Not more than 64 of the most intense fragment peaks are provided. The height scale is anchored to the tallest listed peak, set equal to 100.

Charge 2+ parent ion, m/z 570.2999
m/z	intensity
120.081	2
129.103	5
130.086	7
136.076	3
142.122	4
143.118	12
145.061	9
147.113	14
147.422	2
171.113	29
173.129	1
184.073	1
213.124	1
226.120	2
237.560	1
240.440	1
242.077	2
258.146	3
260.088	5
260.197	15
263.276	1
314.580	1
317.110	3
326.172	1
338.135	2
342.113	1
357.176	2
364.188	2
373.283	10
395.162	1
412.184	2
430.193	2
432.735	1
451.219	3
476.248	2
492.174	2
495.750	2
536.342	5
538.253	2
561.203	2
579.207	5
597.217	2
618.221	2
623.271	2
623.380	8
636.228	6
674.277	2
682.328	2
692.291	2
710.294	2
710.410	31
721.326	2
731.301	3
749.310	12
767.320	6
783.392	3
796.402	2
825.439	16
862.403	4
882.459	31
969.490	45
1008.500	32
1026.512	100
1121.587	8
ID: LGSGDSSYIIK
Chance of being right: 99%
Mods: none; Elemental formula: C50H82N12O18; Theoretical neutral mass: 1138.5870 Da; Precursor error: -1.5 ppm; Intensity explained: 84%
Fragment assignments:
129.103,y1-H2O+
130.086,y1-NH3+
136.076,immonium Y
143.118,a2+
145.061,internal-GS
147.113,y1+
171.113,b2+
242.077,internal-SGD-H2O
258.146,b3+
260.088,internal-SGD
260.197,y2+
317.110,internal-GSGD
338.135,internal-SSY
364.188,internal-SYI
373.283,y3+
412.184,b5-H2O+
430.193,b5+
451.219,internal-SSYI
476.248,y9-H2O++
536.342,y4+
623.380,y5+
710.410,y6+
749.310,b8-H2O+
767.320,b8+
825.439,y7+
862.403,b9-H2O+
882.459,y8+
969.490,y9+
1008.500,y10-H2O+
1026.512,y10+

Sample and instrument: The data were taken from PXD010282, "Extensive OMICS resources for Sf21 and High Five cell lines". The study's record names Spodoptera frugiperda and Trichoplusia ni. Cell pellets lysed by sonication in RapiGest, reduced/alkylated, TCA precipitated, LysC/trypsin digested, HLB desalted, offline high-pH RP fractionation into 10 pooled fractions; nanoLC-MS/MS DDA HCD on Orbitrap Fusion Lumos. Experimental condition: strain: High Five; material: cells; extract: tryptic peptides, high pH reversed-phase prefractionated; method: MaxQuant Andromeda peak list, HCD FTMS. Protein digestion was performed with trypsin. Charge deconvolution was applied to those fragments whose charge was readable.